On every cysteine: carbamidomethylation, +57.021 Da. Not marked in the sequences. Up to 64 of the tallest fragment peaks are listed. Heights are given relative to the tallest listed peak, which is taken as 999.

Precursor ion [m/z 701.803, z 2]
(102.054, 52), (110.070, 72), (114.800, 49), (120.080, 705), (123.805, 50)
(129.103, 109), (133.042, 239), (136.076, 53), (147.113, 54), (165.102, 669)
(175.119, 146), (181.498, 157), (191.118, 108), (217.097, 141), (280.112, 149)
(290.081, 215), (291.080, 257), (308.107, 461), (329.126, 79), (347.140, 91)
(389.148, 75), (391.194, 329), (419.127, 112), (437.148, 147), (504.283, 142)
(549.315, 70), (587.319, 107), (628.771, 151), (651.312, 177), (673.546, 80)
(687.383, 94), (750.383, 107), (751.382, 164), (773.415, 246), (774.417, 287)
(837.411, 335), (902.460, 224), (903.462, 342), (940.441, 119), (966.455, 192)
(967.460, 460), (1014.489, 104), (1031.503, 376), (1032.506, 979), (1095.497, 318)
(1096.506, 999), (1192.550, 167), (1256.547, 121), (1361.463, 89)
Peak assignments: y1 +R 175.119; y3 +SE 391.194; y5 +M[+15.9949]I 651.312; y6 +V 750.383; y7 +S 837.411; y8 +E 966.455; y9 +E 1095.497; b2 +FC 308.107; b3 +E 437.148; y7-CH4SO 773.415; y8-CH4SO 902.460; y9-CH4SO 1031.503; a2 280.112; imm(E) 102.054; imm(F) 120.080; imm(C(cam)) 133.042
Potential peptides:
1. FCEESVM[+15.9949]ISER (confidence 99%)
Chemical formula: C57H91N15O22S2 | Calculated monoisotopic mass: 1401.5905 Da | Cleavages seen: 7 of 10 | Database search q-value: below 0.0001 | Protein: Transmembrane protein (TGME49_226500, S8G606) | Order taken from the database: F1-C2, M7-I8, S9-E10

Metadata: Sampled organism(s): Toxoplasma gondii ME49. Conditions of this sample: strain: ME49; extract: in-gel tryptic digest. Digestion: trypsin. Instrument | Orbitrap Eclipse.